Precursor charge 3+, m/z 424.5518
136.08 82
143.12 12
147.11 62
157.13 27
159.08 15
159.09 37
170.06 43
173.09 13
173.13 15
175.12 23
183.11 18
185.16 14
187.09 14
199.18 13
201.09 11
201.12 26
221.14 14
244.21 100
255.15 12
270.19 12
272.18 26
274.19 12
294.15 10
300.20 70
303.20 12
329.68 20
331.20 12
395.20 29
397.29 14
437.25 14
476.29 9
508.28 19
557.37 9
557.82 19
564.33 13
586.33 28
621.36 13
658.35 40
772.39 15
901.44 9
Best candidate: WIAENPEREK
Estimated probability: 90%
PTMs: none
Theoretical neutral mass: 1270.6306 Da
Precursor error: +2.3 ppm
Bond coverage: 4 of 9
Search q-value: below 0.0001
Species: Entamoeba histolytica
Order not shown by the fragments: W1-A3, P6-E9
Explained peaks: y1 (147.11), y5 (658.35), imm(W) (159.09), a2 (272.18), y5++ (329.68), y6 (772.39), y7 (901.44)

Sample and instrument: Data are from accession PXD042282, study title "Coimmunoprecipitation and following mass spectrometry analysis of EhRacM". The sample was obtained from Entamoeba histolytica HM-1:IMSS. Peptides were generated by digestion with trypsin. Instrument: Orbitrap Fusion Lumos.